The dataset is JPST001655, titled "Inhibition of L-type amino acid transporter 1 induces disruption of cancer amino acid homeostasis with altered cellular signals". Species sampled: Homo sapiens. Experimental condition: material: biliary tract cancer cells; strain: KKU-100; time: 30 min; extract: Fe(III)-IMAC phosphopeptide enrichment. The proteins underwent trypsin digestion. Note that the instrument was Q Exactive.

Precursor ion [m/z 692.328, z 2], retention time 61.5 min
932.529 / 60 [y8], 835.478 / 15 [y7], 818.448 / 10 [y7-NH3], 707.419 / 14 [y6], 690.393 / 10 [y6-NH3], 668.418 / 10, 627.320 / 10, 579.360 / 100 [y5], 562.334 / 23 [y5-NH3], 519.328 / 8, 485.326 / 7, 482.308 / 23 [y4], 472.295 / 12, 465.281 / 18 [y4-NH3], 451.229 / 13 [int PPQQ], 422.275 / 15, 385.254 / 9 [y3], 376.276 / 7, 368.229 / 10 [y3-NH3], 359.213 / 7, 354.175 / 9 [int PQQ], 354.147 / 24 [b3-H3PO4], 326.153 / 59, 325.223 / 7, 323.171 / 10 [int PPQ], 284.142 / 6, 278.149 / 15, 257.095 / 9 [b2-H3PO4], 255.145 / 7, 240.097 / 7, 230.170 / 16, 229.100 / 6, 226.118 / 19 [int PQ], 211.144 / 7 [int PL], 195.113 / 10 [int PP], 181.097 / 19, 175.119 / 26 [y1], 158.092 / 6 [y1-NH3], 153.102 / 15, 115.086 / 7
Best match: (ac)-MT(ph)PPQQPPPLR
How sure: 99%
Competing matches: none found
Theoretical neutral mass: 1382.6418 Da | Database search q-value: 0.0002 | Protein: Putative E3 ubiquitin-protein ligase UNKL (UNKL, Q9H9P5) | Species: Homo sapiens | Precursor neutral mass: 1382.641 Da | Residues the ladder does not order: M1-P3, P9-L10